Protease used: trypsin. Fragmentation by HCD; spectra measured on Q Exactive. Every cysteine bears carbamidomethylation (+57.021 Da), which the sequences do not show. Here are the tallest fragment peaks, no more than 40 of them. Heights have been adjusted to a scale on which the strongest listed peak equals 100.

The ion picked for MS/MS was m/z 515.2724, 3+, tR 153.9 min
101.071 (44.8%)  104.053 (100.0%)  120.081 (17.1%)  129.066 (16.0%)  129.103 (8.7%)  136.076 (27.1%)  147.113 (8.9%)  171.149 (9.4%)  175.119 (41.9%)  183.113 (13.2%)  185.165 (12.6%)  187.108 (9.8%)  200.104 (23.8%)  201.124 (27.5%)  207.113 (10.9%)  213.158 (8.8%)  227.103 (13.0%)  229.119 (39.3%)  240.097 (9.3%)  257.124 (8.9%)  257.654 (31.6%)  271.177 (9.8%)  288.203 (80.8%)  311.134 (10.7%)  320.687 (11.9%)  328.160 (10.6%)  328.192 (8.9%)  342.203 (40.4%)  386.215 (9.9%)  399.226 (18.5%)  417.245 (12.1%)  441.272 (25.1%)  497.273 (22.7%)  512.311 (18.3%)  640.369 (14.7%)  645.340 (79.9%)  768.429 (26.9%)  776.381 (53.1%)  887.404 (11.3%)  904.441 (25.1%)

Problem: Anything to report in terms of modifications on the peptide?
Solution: Modifications to report: none.

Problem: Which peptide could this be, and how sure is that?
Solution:
1) LDLVAQQMMPEIR [99%]

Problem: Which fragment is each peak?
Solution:
m/z 104.053: imm. M
m/z 288.203: y2
m/z 645.340: y5
m/z 776.381: y6
m/z 101.071: imm. Q
m/z 175.119: y1
m/z 342.203: b3
m/z 229.119: b2
m/z 257.654: y4^2
m/z 201.124: a2
m/z 768.429: b7
m/z 441.272: b4
m/z 904.441: y7
m/z 200.104: internal-AQ
m/z 497.273: y4-NH3
m/z 399.226: internal-DLVA
m/z 512.311: b5
m/z 640.369: b6
m/z 227.103: internal-PE
m/z 185.165: internal-LV-CO
m/z 417.245: y3
m/z 328.160: internal-AQQ
m/z 271.177: y2-NH3
m/z 257.124: internal-QQ
m/z 213.158: internal-LV

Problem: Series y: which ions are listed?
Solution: y1, y2, y3, y4, y5, y6 and y7.